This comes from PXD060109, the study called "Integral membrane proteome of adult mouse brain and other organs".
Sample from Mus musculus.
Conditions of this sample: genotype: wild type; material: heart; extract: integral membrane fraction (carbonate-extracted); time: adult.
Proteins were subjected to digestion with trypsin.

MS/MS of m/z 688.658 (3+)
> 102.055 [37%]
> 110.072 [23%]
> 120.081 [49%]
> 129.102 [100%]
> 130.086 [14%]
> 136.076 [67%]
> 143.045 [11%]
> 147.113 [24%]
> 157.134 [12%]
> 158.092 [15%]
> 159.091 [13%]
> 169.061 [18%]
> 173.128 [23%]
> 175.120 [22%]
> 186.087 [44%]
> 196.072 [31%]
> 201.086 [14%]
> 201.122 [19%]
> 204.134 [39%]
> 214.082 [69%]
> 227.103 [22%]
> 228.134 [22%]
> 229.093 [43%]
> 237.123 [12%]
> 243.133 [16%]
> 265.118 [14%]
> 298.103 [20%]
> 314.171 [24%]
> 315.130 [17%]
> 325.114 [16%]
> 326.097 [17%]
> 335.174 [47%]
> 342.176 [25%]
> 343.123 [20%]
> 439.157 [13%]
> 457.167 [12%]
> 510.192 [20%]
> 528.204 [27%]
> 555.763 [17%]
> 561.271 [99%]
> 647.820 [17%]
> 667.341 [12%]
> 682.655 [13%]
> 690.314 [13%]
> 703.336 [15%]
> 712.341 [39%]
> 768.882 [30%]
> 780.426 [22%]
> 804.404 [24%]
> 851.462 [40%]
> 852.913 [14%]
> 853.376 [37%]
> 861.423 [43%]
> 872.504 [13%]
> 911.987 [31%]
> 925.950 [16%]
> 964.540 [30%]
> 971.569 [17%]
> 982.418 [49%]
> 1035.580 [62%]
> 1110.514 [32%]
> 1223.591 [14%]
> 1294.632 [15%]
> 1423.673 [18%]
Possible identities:
1) [+27.9949]-NAENAIEALKEYEPEMGK | likely
Measured neutral mass: 2062.952 Da
Identified fragments: 102.055 (imm. E) | 129.102 (y1-H2O) | 130.086 (y1-NH3) | 136.076 (imm. Y) | 143.045 (b1) | 147.113 (y1) | 186.087 (a2) | 196.072 (b2-H2O) | 201.086 (AE internal) | 204.134 (y2) | 214.082 (b2) | 227.103 (EP internal) | 243.133 (IE internal) | 314.171 (AIE internal) | 315.130 (a3) | 325.114 (b3-H2O) | 326.097 (b3-NH3) | 335.174 (y3) | 343.123 (b3) | 439.157 (b4-H2O) | 457.167 (b4) | 510.192 (b5-H2O) | 528.204 (b5) | 555.763 (y9++) | 561.271 (y5) | 647.820 (y11++) | 682.655 (precursor-H2O+++) | 690.314 (y6) | 703.336 (y12-H2O++) | 712.341 (y12++) | 768.882 (y13++) | 804.404 (y14++) | 852.913 (y15-NH3++) | 853.376 (y7) | 861.423 (y15++) | 925.950 (y16++) | 982.418 (y8) | 1110.514 (y9) | 1223.591 (y10) | 1294.632 (y11) | 1423.673 (y12)